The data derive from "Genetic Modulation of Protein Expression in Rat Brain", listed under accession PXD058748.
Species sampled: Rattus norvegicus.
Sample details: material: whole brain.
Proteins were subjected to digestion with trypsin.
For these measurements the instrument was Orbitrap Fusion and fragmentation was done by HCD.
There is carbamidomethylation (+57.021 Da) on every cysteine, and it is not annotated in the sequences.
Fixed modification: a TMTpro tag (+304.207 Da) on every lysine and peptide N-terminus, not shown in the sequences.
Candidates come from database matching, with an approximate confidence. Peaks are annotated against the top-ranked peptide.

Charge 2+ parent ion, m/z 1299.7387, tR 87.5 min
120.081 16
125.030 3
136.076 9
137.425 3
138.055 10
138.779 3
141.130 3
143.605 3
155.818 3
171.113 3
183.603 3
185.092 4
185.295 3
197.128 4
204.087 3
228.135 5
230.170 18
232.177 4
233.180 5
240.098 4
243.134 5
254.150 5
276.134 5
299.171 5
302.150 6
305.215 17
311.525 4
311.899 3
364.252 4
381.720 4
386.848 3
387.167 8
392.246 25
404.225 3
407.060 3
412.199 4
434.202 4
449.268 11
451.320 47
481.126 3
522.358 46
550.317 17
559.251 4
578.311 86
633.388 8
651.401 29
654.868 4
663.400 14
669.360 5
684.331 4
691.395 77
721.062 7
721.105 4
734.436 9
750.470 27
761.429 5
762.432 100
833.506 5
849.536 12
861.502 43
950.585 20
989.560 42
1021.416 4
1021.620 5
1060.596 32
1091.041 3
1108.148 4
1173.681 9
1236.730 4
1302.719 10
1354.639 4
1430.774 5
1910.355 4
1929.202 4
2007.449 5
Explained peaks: 451.32 = y1 +K; 522.36 = y2 +A; 651.40 = y3 +E; 750.47 = y4 +V; 849.54 = y5 +V; 950.59 = y6 +T; 1021.62 = y7 +A; 392.25 = b1 +S; 449.27 = b2 +G; 578.31 = b3 +E; 691.40 = b4 +L; 762.43 = b5 +A; 861.50 = b6 +V; 989.56 = b7 +Q; 1060.60 = b8 +A; 1173.68 = b9 +L; 1302.72 = b10 +E; 1430.77 = b11 +Q; 633.39 = y3-H2O; 761.43 = y11-NH3²⁺; 364.25 = a1; 550.32 = a3; 663.40 = a4; 734.44 = a5; 833.51 = a6; 171.11 = internal AV; 228.14 = internal VQ; 243.13 = internal EL; 276.13 = internal QF; 299.17 = internal AVQ; 120.08 = immonium F; 305.22 = tag ion
ID: SGELAVQALEQFATVVEAK (almost certain, 99%)
Mods: only the fixed ones
Chemical formula: C104[13C]14H194N24[15N]4O36
Precursor error: +2.6 ppm
Cleavages seen: 18 of 18
Source protein: Very long-chain specific acyl-CoA dehydrogenase, mitochondrial (Acadvl, P45953)
Precursor neutral mass: 2597.463 Da